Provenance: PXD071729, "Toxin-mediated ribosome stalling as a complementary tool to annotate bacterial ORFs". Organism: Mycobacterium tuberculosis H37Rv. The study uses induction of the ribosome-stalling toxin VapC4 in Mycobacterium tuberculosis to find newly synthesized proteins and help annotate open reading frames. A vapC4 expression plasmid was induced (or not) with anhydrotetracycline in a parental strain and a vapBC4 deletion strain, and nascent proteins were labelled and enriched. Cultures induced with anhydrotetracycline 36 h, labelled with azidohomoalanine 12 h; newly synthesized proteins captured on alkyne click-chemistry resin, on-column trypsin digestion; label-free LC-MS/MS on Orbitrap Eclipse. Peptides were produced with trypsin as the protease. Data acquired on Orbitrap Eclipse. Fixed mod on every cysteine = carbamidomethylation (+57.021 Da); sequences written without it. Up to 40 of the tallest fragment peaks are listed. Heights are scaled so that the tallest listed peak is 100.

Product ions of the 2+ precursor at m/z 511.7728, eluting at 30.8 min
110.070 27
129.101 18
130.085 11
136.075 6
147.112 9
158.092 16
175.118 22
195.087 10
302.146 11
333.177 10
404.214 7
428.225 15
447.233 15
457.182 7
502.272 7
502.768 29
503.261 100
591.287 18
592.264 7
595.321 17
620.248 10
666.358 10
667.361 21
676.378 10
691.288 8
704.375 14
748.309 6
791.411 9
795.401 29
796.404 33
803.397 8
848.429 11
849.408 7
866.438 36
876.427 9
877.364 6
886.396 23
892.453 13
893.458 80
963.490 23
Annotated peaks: 175.118 = y1, 595.321 = y5, 795.401 = y7, 866.438 = y8, 428.225 = b4, 591.287 = b5, 704.375 = b6, 791.411 = b7, 848.429 = b8, 158.092 = y1-NH3, 302.146 = y3-NH3, 849.408 = y8-NH3, 676.378 = a6, 502.768 = precursor-H2O++, 503.261 = precursor-NH3++, 136.075 = immonium Y
Match: RAAEYLSGR
Conf.: near certain, 99%
PTMs: none; Formula: C43H71N15O14; Monoisotopic mass: 1021.5305 Da; Explained intensity: 48%; Cleavages seen: 7 of 8; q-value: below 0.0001
Apparently also in the isolation window: HGDFYAGEK, charge 2, m/z 512.23; its peaks: 147.112 = y1, 195.087 = b2, 333.177 = y3, 404.214 = y4, 457.182 = b4, 620.248 = b5, 691.288 = b6, 748.309 = b7, 886.396 = y8